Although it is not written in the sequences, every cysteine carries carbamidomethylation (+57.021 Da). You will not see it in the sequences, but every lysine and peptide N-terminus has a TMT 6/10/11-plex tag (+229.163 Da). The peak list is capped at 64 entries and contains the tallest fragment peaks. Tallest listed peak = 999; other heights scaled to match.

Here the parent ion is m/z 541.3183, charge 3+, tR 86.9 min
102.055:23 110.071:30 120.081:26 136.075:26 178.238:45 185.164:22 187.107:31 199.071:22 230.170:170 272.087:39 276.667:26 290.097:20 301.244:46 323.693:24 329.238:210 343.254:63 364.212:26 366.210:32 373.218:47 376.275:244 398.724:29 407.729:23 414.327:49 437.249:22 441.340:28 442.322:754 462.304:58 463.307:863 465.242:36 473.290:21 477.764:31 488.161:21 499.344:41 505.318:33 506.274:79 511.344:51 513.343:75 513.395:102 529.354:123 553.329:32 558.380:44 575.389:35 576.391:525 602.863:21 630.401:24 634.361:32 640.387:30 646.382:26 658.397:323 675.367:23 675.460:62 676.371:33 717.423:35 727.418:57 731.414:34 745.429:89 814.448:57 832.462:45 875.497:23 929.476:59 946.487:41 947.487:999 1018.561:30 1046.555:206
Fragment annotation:
| m/z | ion |
|---|---|
| 376.275 | y1 |
| 463.307 | y2 |
| 576.391 | y3 |
| 675.460 | y4 |
| 343.254 | b1 |
| 442.322 | b2 |
| 529.354 | b3 |
| 658.397 | b4 |
| 745.429 | b5 |
| 832.462 | b6 |
| 947.487 | b7 |
| 1046.555 | b8 |
| 558.380 | y3-H2O |
| 511.344 | b3-H2O |
| 640.387 | b4-H2O |
| 727.418 | b5-H2O |
| 814.448 | b6-H2O |
| 929.476 | b7-H2O |
| 414.327 | a2 |
| 630.401 | a4 |
| 1018.561 | a8 |
| 187.107 | internal VS |
| 272.087 | internal SSD-H2O |
| 290.097 | internal SSD |
| 102.055 | immonium E |
| 230.170 | whole tag |
Best candidate: LVSESSDVLSK
Posterior probability: 99%
Modified residues: only the fixed ones
Formula: C65[13C]8H126N14[15N]2O24
Monoisotopic mass: 1620.9340 Da
Mass error: -0.6 ppm
Bond coverage: 10 of 10
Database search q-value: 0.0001
Source protein: Keratin, type II cytoskeletal 8 (KRT8, A0ABI8AMH6)
Location: 518-528
Protein's organism: Felis catus
Neutral mass: 1620.933 Da
Residues whose order the peaks leave open: none

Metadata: The sample derives from Felis catus. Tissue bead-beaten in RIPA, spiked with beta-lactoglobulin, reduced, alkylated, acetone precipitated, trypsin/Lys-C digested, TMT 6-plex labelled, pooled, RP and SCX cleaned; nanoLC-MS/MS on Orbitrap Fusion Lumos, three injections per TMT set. Recorded for this sample: material: kidney medulla. Digest: trypsin. Instrument of acquisition: Orbitrap Fusion Lumos.